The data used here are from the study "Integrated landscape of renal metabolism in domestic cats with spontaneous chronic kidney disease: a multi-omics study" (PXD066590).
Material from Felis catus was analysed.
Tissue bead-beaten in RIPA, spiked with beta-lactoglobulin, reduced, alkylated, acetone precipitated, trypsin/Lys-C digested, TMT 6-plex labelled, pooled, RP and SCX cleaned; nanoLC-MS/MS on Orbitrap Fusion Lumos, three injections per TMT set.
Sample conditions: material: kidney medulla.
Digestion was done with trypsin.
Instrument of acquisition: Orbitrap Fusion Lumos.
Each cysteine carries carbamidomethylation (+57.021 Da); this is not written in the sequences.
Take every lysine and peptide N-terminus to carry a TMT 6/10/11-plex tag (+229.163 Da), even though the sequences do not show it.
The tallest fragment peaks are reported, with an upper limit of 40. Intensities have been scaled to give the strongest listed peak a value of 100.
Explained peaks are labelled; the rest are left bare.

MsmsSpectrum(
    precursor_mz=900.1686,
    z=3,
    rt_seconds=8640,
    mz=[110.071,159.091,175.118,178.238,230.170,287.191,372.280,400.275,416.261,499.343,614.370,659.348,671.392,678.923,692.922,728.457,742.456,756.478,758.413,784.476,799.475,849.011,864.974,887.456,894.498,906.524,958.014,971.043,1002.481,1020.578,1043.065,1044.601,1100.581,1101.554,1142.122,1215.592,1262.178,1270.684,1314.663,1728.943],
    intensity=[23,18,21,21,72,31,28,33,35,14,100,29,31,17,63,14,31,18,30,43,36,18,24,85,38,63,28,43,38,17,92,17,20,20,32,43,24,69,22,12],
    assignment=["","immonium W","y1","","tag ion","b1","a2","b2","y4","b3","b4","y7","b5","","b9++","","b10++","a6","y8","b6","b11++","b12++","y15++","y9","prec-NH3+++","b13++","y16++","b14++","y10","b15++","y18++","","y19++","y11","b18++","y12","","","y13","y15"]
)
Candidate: GLVN[Deamidated]GLWGKVNVDEVGGEALGR
Match probability: 99%
Modified residues: deamidation on N4
Precursor mass error: -0.6 ppm
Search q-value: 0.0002
Protein: Hemoglobin subunit beta-A/B (HBB, P07412)
Residues: 9-30
Species: Felis catus